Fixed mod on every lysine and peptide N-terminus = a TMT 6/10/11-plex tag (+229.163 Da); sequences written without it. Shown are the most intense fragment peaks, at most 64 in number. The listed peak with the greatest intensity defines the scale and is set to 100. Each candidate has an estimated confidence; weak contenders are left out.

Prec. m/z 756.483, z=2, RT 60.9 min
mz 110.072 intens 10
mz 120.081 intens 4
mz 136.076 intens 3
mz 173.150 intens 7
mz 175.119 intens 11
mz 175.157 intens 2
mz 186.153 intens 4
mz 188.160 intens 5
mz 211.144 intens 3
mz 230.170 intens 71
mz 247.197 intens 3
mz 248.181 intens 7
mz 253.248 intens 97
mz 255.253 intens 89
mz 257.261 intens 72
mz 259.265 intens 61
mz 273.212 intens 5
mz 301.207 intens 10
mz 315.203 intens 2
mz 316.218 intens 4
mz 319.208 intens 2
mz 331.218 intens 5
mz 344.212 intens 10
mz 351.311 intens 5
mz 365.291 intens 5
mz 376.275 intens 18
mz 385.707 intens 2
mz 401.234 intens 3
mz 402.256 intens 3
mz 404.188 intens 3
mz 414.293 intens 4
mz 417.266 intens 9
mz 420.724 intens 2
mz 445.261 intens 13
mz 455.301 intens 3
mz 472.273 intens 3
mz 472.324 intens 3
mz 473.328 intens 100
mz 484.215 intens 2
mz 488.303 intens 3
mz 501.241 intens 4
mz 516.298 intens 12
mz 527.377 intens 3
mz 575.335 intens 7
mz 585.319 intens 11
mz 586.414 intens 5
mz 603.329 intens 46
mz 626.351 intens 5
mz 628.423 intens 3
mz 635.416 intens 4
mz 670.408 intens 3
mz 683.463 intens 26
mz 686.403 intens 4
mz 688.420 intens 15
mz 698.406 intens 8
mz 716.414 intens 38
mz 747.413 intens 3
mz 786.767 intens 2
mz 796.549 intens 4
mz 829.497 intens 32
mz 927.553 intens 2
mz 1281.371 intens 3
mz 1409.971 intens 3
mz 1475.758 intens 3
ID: NTASILPLPK (prob. 0.80) or NTASLLPLPK (prob. 0.20)
Neutral mass: 1510.951 Da
Peak annotations for the leading candidate: 230.170 intact tag, 316.218 a1, 344.212 b1, 376.275 y1, 417.266 a2, 445.261 b2, 473.328 y2, 488.303 a3, 516.298 b3, 575.335 a4, 585.319 b4-18, 586.414 y3, 603.329 b4, 683.463 y4, 688.420 a5, 698.406 b5-18, 716.414 b5, 796.549 y5, 829.497 b6

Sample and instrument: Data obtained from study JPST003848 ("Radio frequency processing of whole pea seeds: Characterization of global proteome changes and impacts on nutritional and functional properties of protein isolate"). Biological source: Lathyrus oleraceus subsp. oleraceus. Conditions of this sample: material: seed protein isolate. The digest was prepared with trypsin. Mass spectrometer: Q Exactive.